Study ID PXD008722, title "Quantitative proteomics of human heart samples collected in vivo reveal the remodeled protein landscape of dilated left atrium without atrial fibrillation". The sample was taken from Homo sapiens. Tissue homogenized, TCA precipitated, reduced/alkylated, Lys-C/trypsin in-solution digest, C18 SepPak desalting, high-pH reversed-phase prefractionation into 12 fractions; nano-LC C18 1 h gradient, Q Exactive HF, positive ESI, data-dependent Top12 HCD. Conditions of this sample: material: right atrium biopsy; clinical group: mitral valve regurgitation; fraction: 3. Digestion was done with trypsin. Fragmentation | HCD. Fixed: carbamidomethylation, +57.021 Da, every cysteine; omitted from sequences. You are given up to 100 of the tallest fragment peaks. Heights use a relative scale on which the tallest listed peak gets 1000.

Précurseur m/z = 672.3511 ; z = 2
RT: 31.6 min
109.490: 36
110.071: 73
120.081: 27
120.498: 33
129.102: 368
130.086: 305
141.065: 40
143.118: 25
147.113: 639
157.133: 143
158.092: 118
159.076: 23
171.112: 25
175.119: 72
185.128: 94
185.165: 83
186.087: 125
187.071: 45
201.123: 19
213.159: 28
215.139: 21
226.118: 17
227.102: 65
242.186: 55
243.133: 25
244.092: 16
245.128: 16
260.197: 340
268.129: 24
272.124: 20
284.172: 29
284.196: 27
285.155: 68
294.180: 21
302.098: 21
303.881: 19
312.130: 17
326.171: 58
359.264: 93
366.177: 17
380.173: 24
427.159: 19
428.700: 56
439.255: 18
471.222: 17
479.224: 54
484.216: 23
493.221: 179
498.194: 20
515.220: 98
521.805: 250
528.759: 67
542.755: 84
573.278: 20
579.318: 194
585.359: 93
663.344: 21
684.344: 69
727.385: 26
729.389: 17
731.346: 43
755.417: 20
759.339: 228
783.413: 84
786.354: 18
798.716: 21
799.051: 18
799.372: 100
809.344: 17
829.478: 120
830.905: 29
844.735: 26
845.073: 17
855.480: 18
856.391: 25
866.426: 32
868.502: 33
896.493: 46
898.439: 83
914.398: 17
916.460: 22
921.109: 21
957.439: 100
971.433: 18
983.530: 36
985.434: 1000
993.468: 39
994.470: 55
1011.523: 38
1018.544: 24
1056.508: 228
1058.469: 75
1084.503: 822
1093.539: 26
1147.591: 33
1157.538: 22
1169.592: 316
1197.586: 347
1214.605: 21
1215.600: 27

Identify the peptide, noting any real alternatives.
{"ADDGRPFPQ(+0.98)VIK": "99%"}

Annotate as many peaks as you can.
120.08 immonium F; 129.10 y1-H2O; 130.09 y1-NH3; 147.11 y1; 159.08 a2; 185.17 VI-CO internal; 187.07 b2; 213.16 VI internal; 227.10 PQ(+0.98) internal; 242.19 y2-H2O; 245.13 PF internal; 260.20 y2; 302.10 b3; 326.17 PQ(+0.98)V internal; 359.26 y3; 380.17 b7²⁺; 428.70 b8²⁺; 439.26 PQ(+0.98)VI internal; 471.22 PFPQ(+0.98) internal; 484.22 b9-H2O²⁺; 493.22 b9²⁺; 498.19 b5-NH3; 515.22 b5; 521.81 y9²⁺; 542.76 b10²⁺; 579.32 y10²⁺; 585.36 y5; 663.34 parent-H2O²⁺; 731.35 a7; 759.34 b7; 829.48 y7; 856.39 b8; 957.44 a9; 985.43 b9; 1056.51 a10; 1084.50 b10; 1169.59 a11; 1197.59 b11